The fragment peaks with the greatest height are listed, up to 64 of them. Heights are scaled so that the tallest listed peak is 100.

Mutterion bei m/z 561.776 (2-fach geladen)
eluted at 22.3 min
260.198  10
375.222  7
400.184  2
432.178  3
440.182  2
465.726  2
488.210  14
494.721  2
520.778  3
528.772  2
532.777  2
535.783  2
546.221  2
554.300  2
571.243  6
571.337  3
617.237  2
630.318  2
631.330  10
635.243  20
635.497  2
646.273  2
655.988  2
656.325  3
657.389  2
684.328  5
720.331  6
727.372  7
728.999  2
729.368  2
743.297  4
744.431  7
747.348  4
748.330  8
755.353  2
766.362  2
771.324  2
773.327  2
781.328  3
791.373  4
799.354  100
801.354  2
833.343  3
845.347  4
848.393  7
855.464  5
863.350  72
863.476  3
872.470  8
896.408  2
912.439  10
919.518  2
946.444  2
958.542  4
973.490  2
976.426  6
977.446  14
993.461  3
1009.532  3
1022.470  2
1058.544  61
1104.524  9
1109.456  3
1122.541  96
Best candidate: SREDM[Oxidation]IDIK
Confidence in the match: almost certain
Chemical formula: C45H79N13O18S
Calculated mass: 1121.5387 Da
Explained intensity: 62%
Cleavages seen: 5 of 8
Taxon: Homo sapiens
Order not fixed by the main ion series: S1-D4
Ion assignments: 260.198 y2 +IK; 375.222 y3 +D; 488.210 b4; 635.243 b5 +M[Oxidation]; 748.330 b6 +I; 863.350 b7 +D; 432.178 b7^2+; 976.426 b8 +I; 571.243 b5-64; 617.237 b5-18; 684.328 b6-64; 799.354 b7-64; 845.347 b7-18; 912.439 b8-64; 720.331 a6; 1122.541 precursor

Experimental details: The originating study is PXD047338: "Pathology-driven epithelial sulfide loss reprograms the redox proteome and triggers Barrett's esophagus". Species: Homo sapiens. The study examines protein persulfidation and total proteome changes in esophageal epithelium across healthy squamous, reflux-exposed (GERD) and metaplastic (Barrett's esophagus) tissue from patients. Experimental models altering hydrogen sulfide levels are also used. Sample details: material: esophageal biopsy. Enzyme: trypsin. Which instrument? timsTOF Pro 2.